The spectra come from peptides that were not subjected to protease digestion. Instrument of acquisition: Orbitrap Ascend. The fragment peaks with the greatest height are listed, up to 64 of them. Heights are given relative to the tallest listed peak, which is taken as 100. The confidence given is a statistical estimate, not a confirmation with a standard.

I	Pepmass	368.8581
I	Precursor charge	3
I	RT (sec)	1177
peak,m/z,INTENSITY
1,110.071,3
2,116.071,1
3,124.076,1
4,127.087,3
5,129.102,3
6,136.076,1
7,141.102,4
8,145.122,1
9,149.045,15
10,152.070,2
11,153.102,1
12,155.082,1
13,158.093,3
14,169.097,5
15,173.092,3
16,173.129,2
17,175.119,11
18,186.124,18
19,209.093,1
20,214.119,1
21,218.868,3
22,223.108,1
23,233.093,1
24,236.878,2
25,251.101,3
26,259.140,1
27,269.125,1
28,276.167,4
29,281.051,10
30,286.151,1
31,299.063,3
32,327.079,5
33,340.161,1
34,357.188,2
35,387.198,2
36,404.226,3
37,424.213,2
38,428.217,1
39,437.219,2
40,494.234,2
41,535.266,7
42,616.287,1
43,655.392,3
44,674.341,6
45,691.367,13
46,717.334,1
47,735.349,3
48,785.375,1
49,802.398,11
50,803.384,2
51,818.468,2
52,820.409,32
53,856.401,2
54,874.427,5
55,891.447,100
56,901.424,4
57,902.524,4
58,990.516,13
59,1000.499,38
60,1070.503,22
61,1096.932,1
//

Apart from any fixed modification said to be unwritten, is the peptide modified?
No reportable modification.

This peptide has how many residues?
Residue count: 9.

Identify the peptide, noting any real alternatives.
NVAERMQTR [almost certain]

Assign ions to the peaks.
158.09 (y1-NH3), 175.12 (y1), 186.12 (a2), 214.12 (b2), 259.14 (y2-NH3), 276.17 (y2), 286.15 (int ER), 357.19 (int AER), 387.20 (y3-NH3), 404.23 (y3), 437.22 (y7-H2O++), 535.27 (y4), 674.34 (y5-NH3), 691.37 (y5), 802.40 (y6-H2O), 803.38 (y6-NH3), 820.41 (y6), 874.43 (y7-NH3), 891.45 (y7), 990.52 (y8)

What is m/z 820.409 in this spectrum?
That's y6 at m/z 820.409, in other words the last 6 residues (ERMQTR), charge 1+.

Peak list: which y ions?
y1, y2, y3, y4, y5, y6, y7 and y8.

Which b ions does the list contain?
b2.